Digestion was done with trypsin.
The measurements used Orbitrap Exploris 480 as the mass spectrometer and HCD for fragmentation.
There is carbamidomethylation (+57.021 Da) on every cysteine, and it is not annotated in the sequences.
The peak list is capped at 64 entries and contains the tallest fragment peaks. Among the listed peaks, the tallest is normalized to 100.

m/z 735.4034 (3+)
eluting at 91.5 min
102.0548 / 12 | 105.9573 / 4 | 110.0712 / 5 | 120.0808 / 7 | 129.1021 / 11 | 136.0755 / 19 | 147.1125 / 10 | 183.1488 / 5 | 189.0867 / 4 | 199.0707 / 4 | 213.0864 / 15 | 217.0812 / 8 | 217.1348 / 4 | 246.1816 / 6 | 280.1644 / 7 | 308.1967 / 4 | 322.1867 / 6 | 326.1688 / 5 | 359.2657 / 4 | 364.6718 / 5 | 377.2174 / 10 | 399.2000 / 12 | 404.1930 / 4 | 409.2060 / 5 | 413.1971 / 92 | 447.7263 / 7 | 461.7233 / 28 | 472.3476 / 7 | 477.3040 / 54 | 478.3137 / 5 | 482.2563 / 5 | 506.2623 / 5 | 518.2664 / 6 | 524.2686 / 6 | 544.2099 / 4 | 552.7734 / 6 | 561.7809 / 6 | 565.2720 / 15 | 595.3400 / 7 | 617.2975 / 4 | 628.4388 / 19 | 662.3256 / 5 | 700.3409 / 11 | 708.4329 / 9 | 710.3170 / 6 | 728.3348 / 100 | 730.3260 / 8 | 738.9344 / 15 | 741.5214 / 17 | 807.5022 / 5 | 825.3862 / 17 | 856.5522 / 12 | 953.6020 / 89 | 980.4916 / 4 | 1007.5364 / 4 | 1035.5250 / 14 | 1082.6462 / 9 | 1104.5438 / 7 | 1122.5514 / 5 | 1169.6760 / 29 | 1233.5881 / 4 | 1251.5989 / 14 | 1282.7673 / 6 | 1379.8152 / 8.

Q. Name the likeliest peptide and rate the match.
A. ALHGGEYPPLSEPDIGVLLVK (0.99)

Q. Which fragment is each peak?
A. {"102.0548": "immonium E", "110.0712": "immonium H", "129.1021": "y1-H2O", "136.0755": "immonium Y", "147.1125": "y1", "189.0867": "int(SE-CO)", "199.0707": "int(SE-H2O)", "213.0864": "int(PD)", "217.0812": "int(SE)", "246.1816": "y2", "308.1967": "int(PPL)", "322.1867": "b3", "326.1688": "int(PDI)", "359.2657": "y3", "364.6718": "b7^2+", "404.1930": "b8-H2O^2+", "413.1971": "b8^2+", "461.7233": "b9^2+", "472.3476": "y4", "477.3040": "y9^2+", "518.2664": "b10^2+", "524.2686": "int(PPLSE)", "552.7734": "b11-H2O^2+", "561.7809": "b11^2+", "565.2720": "b6", "595.3400": "int(PDIGVL)", "617.2975": "b12-H2O^2+", "628.4388": "y6", "700.3409": "a7", "728.3348": "b7", "738.9344": "y14^2+", "741.5214": "y7", "825.3862": "b8", "856.5522": "y8", "953.6020": "y9", "1035.5250": "b10", "1082.6462": "y10", "1104.5438": "b11-H2O", "1122.5514": "b11", "1169.6760": "y11", "1233.5881": "b12-H2O", "1251.5989": "b12", "1282.7673": "y12", "1379.8152": "y13"}

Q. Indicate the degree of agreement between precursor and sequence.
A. m/z calculated: 735.4036. Resulting error: -0.2 ppm.

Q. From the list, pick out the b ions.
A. b3, b6, b7, b8, b9, b10, b11 and b12.

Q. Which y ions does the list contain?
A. y1, y2, y3, y4, y6, y7, y8, y9, y10, y11, y12, y13 and y14.

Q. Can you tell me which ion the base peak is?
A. m/z 728.3348 represents b7, namely the first 7 residues (ALHGGEY), charge 1+.